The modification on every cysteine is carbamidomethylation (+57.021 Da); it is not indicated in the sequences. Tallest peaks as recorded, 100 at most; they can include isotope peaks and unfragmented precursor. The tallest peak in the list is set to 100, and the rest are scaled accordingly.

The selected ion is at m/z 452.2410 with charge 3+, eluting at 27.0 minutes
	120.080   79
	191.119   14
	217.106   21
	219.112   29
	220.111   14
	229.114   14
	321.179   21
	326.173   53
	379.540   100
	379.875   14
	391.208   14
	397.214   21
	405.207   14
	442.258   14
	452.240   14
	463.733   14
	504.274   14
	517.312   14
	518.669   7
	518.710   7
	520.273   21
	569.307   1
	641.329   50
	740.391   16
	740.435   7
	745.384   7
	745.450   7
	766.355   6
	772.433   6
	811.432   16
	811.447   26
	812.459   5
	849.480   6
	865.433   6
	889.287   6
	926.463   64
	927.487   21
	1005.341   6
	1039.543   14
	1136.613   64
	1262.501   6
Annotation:
ion	m/z
y3 +TER	405.207
y4 +V	504.274
y5 +H	641.329
y6 +V	740.391
y7 +A	811.447
y8 +D	926.463
y8++	463.733
y9 +L	1039.543
y9++	520.273
y10 +P	1136.613
y10+++	379.540
b2 +FA	219.112
y7-H2O++	397.214
a2	191.119
prec+++	452.240
internal LD	229.114
imm F	120.080
y10+++ isotope	379.875
First choice: FAPLDAVHVTER
Probability: 0.99
Not ruled out: none
Mods: none
Formula: C61H95N17O18
Intensity explained: 68%
Backbone bonds with an ion: 8 of 11
Protein: Replication factor C subunit 3 (LOC101510394, A0A1S2YCV4)
Protein positions: 196-207
Taxon: Cicer arietinum
Neutral mass: 1353.701 Da
Order taken from the database: F1-A2, T10-R12

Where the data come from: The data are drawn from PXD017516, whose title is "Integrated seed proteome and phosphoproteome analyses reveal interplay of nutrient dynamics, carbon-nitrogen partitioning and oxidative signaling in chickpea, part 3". organism=Cicer arietinum. enzyme=trypsin. Recorded on TripleTOF 6600.